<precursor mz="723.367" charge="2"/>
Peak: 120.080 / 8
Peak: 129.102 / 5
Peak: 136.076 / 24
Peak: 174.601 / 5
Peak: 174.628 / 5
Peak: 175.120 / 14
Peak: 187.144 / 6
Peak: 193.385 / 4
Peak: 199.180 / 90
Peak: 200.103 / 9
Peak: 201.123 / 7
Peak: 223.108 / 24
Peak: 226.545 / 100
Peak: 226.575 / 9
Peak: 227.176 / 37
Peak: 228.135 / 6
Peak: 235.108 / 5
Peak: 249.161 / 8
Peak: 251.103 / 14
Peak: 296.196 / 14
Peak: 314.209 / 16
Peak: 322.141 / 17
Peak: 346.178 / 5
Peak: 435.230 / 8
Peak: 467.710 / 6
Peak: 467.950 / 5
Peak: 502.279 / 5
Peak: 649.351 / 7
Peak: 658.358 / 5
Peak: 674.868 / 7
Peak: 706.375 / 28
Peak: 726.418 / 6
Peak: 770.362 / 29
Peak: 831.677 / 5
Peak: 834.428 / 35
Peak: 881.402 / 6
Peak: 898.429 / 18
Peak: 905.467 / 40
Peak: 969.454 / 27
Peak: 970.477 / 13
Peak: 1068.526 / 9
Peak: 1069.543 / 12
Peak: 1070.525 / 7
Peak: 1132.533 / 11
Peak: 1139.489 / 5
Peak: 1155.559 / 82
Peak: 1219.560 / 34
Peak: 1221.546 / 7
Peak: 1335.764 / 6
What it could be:
1) IISYAQGFMLM[Oxidation]R (0.70)
2) IISYAQGFM[Oxidation]LMR (0.25)
Measured neutral mass: 1444.719 Da
Peak labels (first sequence): Imm-F at 120.080 | Imm-Y at 136.076 | y1 at 175.120 | a2 at 199.180 | b2 at 227.176 | b3-H2O at 296.196 | b3 at 314.209 | internal SYA at 322.141 | y3 at 435.230 | y4-CH4SO at 502.279 | y5-CH4SO at 649.351 | b6-H2O at 658.358 | y6-CH4SO at 706.375 | y6 at 770.362 | y7-CH4SO at 834.428 | y7-NH3 at 881.402 | y7 at 898.429 | y8-CH4SO at 905.467 | y8 at 969.454 | y9-CH4SO at 1068.526 | y9 at 1132.533 | y10-CH4SO at 1155.559 | y10 at 1219.560

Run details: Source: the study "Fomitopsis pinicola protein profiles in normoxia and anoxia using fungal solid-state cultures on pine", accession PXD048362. Sampled organism(s): Fomitopsis pinicola. Protease for the digest: trypsin. Measured on Orbitrap Exploris 480.